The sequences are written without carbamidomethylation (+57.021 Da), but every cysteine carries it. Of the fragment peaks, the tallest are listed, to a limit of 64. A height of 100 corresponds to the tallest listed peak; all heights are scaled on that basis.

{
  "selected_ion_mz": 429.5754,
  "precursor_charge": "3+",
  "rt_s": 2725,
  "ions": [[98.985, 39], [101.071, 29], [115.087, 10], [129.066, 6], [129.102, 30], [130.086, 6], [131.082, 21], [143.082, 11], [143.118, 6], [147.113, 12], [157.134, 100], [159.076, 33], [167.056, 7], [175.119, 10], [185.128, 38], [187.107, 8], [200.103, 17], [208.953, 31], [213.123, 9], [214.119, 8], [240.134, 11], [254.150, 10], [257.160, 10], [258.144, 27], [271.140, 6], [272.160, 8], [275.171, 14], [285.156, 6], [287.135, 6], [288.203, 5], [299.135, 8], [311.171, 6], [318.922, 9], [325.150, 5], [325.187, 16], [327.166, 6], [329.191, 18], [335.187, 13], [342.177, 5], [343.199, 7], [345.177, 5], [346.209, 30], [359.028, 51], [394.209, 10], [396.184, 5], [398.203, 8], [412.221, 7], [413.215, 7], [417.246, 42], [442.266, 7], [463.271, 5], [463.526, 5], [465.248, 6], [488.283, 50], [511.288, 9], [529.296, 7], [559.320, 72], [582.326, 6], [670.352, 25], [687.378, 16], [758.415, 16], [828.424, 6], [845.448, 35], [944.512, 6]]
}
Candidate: ALSAVSAQAAAAQK
Estimated probability: 0.99
Formula: C54H95N17O19; Theoretical neutral mass: 1285.6990 Da; Intensity explained: 72%; Cleavages seen: 12 of 13; Taxon: Homo sapiens
Fragment annotation: 101.071: immonium Q; 115.087: int AA-CO; 129.102: y1-H2O; 130.086: y1-NH3; 131.082: int SA-CO; 143.082: int AA; 147.113: y1; 157.134: a2; 159.076: int SA; 185.128: b2; 187.107: int VS; 200.103: int AQ; 214.119: int AAA; 254.150: b3-H2O; 257.160: y2-H2O; 258.144: y2-NH3; 271.140: int AQA; 272.160: b3; 275.171: y2; 285.156: int AAAA; 287.135: int SAQ; 325.187: b4-H2O; 342.177: int AQAA; 343.199: b4; 345.177: int SAVS; 346.209: y3; 417.246: y4; 442.266: b5; 488.283: y5; 511.288: b6-H2O; 529.296: b6; 559.320: y6; 582.326: b7-H2O; 670.352: y7-NH3; 687.378: y7; 758.415: y8; 828.424: y9-NH3; 845.448: y9; 944.512: y10

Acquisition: The analysed material came from Homo sapiens. The sample: strain: HEK293T; material: cells. The protease used was trypsin. Acquired with HCD fragmentation.